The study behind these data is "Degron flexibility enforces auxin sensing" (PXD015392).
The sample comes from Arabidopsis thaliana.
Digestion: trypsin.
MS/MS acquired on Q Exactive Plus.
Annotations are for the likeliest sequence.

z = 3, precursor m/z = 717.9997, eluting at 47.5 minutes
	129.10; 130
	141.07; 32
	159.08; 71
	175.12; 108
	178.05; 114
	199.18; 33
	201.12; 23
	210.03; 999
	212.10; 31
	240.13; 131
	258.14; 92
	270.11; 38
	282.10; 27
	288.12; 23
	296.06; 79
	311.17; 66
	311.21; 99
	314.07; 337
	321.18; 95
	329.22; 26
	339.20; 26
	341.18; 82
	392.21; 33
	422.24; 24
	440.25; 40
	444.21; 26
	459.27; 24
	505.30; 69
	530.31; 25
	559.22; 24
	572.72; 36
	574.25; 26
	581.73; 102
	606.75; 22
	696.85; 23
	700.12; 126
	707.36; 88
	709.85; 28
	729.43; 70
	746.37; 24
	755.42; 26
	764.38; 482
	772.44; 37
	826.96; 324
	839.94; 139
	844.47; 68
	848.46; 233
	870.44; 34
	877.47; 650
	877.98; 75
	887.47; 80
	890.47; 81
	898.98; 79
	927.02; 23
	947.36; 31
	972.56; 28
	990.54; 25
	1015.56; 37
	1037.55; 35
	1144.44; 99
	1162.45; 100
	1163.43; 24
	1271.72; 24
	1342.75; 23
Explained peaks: 321.18 y3; 392.21 y4; 505.30 y5; 707.36 y7; 764.38 y8; 877.47 y9; 990.54 y10; 159.08 b2; 288.12 b3; 947.36 b9; 1162.45 b11; 581.73 b11^2; 129.10 y1-H2O; 746.37 y8-H2O; 141.07 b2-H2O; 270.11 b3-H2O; 1144.44 b11-H2O; 572.72 b11-H2O^2; 240.13 internal IGS-H2O; 258.14 internal IGS; 444.21 internal DNTI
Top hit: ASEAN(+0.98)DKN(+0.98)DNTIIGSDLASSK (prob. 80%) / ASEANDKN(+0.98)DN(+0.98)TIIGSDLASSK (prob. 5%)
Same sequence; the site is what is uncertain.
From protein: Ubiquitin-activating enzyme E1 1 (UBA1, P93028); Protein positions: 6-26; Measured neutral mass: 2150.977 Da